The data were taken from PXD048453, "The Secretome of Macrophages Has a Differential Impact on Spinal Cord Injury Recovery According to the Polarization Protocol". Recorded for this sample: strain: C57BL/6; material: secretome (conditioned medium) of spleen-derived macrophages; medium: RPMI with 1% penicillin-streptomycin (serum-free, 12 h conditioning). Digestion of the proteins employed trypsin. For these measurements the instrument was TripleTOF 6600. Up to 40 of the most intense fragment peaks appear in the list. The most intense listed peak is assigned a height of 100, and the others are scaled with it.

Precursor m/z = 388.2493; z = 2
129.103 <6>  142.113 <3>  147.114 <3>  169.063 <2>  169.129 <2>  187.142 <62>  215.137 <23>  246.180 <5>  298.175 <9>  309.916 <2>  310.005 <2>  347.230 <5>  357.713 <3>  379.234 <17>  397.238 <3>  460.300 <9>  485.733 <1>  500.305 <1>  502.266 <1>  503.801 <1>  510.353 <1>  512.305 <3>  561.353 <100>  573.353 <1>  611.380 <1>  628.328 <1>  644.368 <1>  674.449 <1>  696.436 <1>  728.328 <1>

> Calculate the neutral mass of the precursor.
Neutral mass = 2 × (m/z − 1.00728) = 774.484 Da.

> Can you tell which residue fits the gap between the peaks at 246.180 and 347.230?
For a gap of 101.050, the match is threonine (T), with residue mass 101.048.

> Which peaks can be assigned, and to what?
147.114: y1; 246.180: y2; 347.230: y3; 460.300: y4; 561.353: y5; 674.449: y6; 215.137: b2; 129.103: y1-H2O; 298.175: b3-H2O; 512.305: b5-H2O; 611.380: b6-H2O; 187.142: a2; 379.234: precursor-H2O²⁺

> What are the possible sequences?
#1 TLTITVK, confident, 99%